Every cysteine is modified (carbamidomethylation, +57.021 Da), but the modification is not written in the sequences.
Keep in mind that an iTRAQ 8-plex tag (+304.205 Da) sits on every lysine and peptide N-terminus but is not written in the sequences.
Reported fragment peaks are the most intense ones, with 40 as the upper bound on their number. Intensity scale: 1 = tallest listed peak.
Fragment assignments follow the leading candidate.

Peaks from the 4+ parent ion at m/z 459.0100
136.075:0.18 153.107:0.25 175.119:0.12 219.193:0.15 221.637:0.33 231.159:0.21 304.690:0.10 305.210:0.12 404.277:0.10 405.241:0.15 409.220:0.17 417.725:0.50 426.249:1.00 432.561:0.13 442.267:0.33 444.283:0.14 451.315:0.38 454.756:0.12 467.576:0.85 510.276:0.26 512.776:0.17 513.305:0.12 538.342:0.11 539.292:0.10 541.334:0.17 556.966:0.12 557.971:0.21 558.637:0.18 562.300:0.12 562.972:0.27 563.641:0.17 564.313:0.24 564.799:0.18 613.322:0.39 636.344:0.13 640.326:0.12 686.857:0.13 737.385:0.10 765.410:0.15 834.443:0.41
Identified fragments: b1++ at 231.159; b2++ at 304.690; whole tag at 305.210; y4++ at 405.241; y8+++ at 409.220; b8+++ at 432.561; y1 at 451.315; precursor-NH3++++ at 454.756; b6++ at 512.776; y2 at 538.342; y7++ at 564.799; y8++ at 613.322; y3-NH3 at 636.344; y9++ at 686.857
Likeliest peptide: RFPGFDRDSK, confident, 99%
PTMs: only the fixed ones; Formula: C68[13C]14H129N23[15N]2O22; Calculated mass: 1832.0154 Da; Mass error: -2.5 ppm; Order not shown by the fragments: G4-D6, R7-D8

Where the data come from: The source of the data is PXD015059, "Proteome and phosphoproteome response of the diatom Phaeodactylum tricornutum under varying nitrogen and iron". Sampled organism(s): Phaeodactylum tricornutum. Recorded for this sample: material: cells. The peptides come from proteins digested with trypsin. Instrument of acquisition: LTQ Orbitrap Velos.